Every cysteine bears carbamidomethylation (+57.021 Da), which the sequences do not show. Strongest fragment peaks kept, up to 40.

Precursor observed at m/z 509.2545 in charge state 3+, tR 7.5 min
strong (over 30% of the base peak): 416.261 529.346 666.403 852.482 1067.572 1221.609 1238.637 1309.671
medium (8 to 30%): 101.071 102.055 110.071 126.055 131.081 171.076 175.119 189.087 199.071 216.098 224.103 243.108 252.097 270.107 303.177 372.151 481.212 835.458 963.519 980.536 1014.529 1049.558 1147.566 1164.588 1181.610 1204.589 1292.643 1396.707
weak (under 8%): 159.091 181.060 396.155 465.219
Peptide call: ESAGNSQWHLLQR (99%)
Calculated mass: 1524.7433 Da; Intensity explained: 84%; Backbone bonds with an ion: 12 of 12; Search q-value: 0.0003; Order not fixed by the main ion series: none
Annotation: Q immonium (101.071) | a1 (102.055) | H immonium (110.071) | W immonium (159.091) | y1 (175.119) | a2 (189.087) | b2-H2O (199.071) | int SQ (216.098) | int AGN (243.108) | b3-H2O (270.107) | y2 (303.177) | y3 (416.261) | y4 (529.346) | y5 (666.403) | y6-NH3 (835.458) | y6 (852.482) | y7-NH3 (963.519) | y7 (980.536) | y8-H2O (1049.558) | y8 (1067.572) | y9-NH3 (1164.588) | y9 (1181.610) | y10-NH3 (1221.609) | y10 (1238.637) | y11-NH3 (1292.643) | y11 (1309.671) | y12 (1396.707)

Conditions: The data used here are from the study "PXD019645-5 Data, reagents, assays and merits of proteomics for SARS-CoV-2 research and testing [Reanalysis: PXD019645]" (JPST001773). Digestion: trypsin. MS instrument: Orbitrap Fusion Lumos.